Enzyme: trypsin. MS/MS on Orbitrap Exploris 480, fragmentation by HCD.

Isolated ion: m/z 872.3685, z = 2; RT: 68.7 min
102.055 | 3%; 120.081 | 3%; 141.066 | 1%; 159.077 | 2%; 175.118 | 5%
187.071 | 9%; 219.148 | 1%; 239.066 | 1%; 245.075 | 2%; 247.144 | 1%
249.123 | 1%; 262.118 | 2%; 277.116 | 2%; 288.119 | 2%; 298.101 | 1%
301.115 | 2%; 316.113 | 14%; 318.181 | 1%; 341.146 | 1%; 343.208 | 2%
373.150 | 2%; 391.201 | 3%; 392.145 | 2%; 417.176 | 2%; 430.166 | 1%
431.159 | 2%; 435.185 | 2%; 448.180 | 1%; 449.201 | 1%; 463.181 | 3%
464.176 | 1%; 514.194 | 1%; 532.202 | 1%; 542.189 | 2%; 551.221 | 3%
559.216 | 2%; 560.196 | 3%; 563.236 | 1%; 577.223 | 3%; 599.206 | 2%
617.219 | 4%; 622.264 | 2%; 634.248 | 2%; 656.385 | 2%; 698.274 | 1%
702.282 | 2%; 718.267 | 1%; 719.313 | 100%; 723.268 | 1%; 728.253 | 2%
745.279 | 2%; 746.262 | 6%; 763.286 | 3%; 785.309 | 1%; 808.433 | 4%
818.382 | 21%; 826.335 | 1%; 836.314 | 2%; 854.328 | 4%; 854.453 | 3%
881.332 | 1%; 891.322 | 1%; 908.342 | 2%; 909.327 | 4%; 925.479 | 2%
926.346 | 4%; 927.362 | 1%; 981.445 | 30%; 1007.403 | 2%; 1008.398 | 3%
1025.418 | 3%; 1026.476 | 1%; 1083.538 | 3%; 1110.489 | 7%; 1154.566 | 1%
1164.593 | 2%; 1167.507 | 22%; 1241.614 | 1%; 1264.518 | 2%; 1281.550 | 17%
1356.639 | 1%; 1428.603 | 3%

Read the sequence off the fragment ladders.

Precursor m/z = 872.3685, charge = 2+, neutral mass = 1742.722 Da.

The y-ion series, read from the C-terminus, with a start of 19.018 (water plus a proton):
y1 175.118: +156.100 = R
y? 551.221: +376.103 = residues left unassigned
y? 622.264: +71.043 = A
y? 719.313: +97.049 = P
y? 818.382: +99.069 = V
y? 981.445: +163.063 = Y
y? 1110.489: +129.044 = E
y? 1167.507: +57.018 = G
y? 1281.550: +114.043 = N
How far from the last y ion to MH+? 462.18 = residues left unassigned

For the b series, read from the N-terminus and start from a proton (1.007):
b? 187.071: +186.064 = possibly W, or A + D, or E + G (order not shown)
b? 316.113: +129.042 = E
b? 463.181: +147.068 = F
b? 577.223: +114.042 = N
b? 634.248: +57.025 = G
b? 763.286: +129.038 = E
b? 926.346: +163.060 = Y
b? 1025.418: +99.072 = V

The steps fix [186.064 Da]EFNGEYVPA[376.103 Da]R, where a mass stands for residues that they leave open.

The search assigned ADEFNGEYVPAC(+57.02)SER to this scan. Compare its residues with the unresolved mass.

186.064: AD, 186.064 by calculation
376.103: C(+57.02)SE, 376.105 by calculation
Its calculated mass is 1742.721 Da, and the precursor gives 1742.722.

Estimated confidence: secure, 99%
What each peak is:
| m/z | ion |
|---|---|
| 102.055 | immonium E |
| 120.081 | immonium F |
| 159.077 | a2 |
| 175.118 | y1 |
| 187.071 | b2 |
| 245.075 | int(DE) |
| 249.123 | int(EF-CO) |
| 262.118 | int(FN) |
| 277.116 | int(EF) |
| 288.119 | a3 |
| 298.101 | b3-H2O |
| 301.115 | int(NGE) |
| 316.113 | b3 |
| 392.145 | int(DEF) |
| 435.185 | a4 |
| 448.180 | int(EFNG) |
| 449.201 | int(GEYV) |
| 463.181 | b4 |
| 464.176 | int(NGEY) |
| 551.221 | y4 |
| 559.216 | b5-H2O |
| 560.196 | b5-NH3 |
| 577.223 | b5 |
| 617.219 | b6-NH3 |
| 622.264 | y5 |
| 634.248 | b6 |
| 702.282 | y6-NH3 |
| 719.313 | y6 |
| 745.279 | b7-H2O |
| 746.262 | b7-NH3 |
| 763.286 | b7 |
| 818.382 | y7 |
| 908.342 | b8-H2O |
| 909.327 | b8-NH3 |
| 926.346 | b8 |
| 981.445 | y8 |
| 1007.403 | b9-H2O |
| 1008.398 | b9-NH3 |
| 1025.418 | b9 |
| 1110.489 | y9 |
| 1167.507 | y10 |
| 1264.518 | y11-NH3 |
| 1281.550 | y11 |